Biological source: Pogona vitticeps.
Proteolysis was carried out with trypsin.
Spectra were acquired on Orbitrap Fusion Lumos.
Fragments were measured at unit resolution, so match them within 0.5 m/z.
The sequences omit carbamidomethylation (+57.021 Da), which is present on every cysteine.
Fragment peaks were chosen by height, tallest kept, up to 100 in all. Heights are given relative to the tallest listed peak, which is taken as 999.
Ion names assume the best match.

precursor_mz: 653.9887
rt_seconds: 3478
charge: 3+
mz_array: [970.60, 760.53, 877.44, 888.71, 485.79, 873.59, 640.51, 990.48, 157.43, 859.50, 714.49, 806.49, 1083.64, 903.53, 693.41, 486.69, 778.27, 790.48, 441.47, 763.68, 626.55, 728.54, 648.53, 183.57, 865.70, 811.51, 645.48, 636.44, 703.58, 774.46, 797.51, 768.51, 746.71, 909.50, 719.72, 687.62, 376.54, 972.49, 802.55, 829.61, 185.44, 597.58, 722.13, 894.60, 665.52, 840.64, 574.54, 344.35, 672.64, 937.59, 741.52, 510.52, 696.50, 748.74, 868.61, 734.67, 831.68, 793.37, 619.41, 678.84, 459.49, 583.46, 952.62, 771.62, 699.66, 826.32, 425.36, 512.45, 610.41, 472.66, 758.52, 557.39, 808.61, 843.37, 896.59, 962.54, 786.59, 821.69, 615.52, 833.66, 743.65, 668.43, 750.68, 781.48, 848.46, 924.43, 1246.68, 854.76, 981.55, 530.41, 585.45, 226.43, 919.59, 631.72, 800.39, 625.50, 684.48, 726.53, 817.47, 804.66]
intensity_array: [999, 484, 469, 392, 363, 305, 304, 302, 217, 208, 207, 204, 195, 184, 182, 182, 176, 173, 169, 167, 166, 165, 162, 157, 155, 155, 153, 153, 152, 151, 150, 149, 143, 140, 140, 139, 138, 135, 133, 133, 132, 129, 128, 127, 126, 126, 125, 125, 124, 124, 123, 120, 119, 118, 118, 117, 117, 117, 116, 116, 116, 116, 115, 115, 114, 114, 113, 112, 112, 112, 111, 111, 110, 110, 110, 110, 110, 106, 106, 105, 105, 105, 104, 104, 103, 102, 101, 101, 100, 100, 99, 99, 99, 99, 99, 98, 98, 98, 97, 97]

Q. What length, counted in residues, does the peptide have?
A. 17 residues in total.

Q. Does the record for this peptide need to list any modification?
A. Nope.

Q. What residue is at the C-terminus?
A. Serine (S)

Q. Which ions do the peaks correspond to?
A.
y4: 459.49
y9²⁺: 485.79
y5-NH3: 557.39
y5: 574.54
y6: 703.58
y7: 760.53
y13²⁺: 774.46
y8: 873.59
b7: 877.44
y15²⁺: 888.71
y9: 970.60
b8-H2O: 972.49
b8: 990.48
y10: 1083.64
y11: 1246.68

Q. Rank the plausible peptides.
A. SPPMDWYLPLGEDKPKS
Match confidence: high

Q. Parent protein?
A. Synaptic plasticity regulator PANTS (C14H22orf39, A0A6J0UPD5), residues 90 to 106.

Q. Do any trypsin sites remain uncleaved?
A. The sequence shows 1: after K16.